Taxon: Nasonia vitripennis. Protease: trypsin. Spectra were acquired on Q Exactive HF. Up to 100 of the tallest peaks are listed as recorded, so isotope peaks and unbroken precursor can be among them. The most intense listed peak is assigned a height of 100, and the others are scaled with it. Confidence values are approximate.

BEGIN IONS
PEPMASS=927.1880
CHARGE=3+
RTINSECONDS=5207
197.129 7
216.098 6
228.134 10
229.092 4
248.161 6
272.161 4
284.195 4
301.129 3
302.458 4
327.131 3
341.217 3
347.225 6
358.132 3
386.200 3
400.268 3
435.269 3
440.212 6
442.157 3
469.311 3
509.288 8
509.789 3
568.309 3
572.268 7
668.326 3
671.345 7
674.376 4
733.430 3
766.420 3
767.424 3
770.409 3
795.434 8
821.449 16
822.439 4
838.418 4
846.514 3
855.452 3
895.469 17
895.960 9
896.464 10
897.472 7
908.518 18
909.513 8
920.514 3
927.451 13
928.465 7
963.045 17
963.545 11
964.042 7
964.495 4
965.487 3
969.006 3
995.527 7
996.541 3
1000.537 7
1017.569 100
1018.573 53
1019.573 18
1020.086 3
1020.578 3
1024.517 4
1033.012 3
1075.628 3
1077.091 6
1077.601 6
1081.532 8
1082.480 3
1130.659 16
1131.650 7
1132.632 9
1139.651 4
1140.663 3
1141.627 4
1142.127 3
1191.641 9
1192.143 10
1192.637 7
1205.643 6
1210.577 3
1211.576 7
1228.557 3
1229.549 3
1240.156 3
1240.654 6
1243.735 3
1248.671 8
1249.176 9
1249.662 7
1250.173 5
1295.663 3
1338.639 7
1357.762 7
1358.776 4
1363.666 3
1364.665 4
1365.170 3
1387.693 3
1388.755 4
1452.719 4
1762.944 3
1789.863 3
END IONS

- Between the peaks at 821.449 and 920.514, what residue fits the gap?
  The interval measures 99.065 and matches valine (V), residue mass 99.068.

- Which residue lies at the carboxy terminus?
  Lysine, i.e. K.

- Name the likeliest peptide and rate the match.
  GIINTQDLPDNLKNLLPVFNNVVTK
Match confidence: very high

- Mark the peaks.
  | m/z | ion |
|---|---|
| 1017.569 | y9 |
| 1018.573 | y9 isotope |
| 1019.573 | y9 2nd isotope |
| 963.045 | y17^2+ |
| 1130.659 | y10 |
| 821.449 | y7 |
| 963.545 | y17^2+ isotope |
| 228.134 | IN internal |
| 1192.143 | y21^2+ isotope |
| 1132.632 | y20-NH3^2+ |
| 1249.176 | y22^2+ isotope |
| 1191.641 | y21^2+ |
| 509.288 | y9^2+ |
| 1248.671 | y22^2+ |
| 964.042 | y17^2+ 2nd isotope |
| 1357.762 | y12 |
| 1000.537 | y9-NH3 |
| 671.345 | PVFNNV internal |
| 1192.637 | y21^2+ 2nd isotope |
| 197.129 | PV internal |
| 347.225 | y3 |
| 1077.601 | y19^2+ isotope |
| 1240.654 | y22-NH3^2+ isotope |
| 216.098 | NT internal |
| 248.161 | y2 |
| 440.212 | LPDN internal |
| 1077.091 | y19^2+ |
| 674.376 | y6 |
| 272.161 | y5-NH3^2+ |
| 229.092 | NN internal |
| 284.195 | b3 |
| 1358.776 | y12 isotope |
| 838.418 | b8-NH3 |
| 1020.578 | y9 3rd isotope |
| 568.309 | PDNLK internal |
| 855.452 | b8 |
| 341.217 | IIN internal |
| 1240.156 | y22-NH3^2+ |
| 469.311 | LKNL internal |
| 509.789 | y9^2+ isotope |
| 1762.944 | b16 |
| 327.131 | PDN internal |
| 920.514 | y8 |
| 1243.735 | y11 |

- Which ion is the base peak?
  m/z: 1017.569 | Ion: y9 | Description: the last 9 residues (PVFNNVVTK), charge 1+

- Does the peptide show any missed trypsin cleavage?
  1, C-terminal to K13.

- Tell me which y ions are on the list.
  y2, y3, y6, y7, y8, y9, y10, y11, y12, y17, y19, y21 and y22.

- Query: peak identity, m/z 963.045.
  The identity of the m/z 963.045 peak is y17^2+: the last 17 residues (PDNLKNLLPVFNNVVTK), charge 2+.